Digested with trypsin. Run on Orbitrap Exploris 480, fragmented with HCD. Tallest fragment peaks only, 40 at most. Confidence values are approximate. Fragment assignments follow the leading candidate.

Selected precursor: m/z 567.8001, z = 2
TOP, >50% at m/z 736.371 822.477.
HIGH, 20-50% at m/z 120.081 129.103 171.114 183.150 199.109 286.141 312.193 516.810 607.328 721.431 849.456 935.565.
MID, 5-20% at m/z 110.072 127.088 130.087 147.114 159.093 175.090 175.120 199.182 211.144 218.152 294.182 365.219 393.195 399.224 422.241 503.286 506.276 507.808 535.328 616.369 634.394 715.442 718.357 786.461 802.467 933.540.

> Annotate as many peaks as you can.
y1 +R at 175.120, y3 +SM at 393.195, y4 +L at 506.276, y5 +T at 607.328, y6 +E at 736.371, y7 +L at 849.456, b3 +GDL at 286.141, b4 +L at 399.224, y6-H2O at 718.357

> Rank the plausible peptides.
GDLLETLSMR
Conf.: 0.99
Apparently also in the isolation window: TPLTSVLGFAK, 2+, precursor 567.34. Ions: y1 at 147.114, b2 at 199.109, y2 at 218.152, b3 at 312.193, y3 at 365.219, y4 at 422.241, y5 at 535.328, y6 at 634.394, y7 at 721.431, y8 at 822.477, y9 at 935.565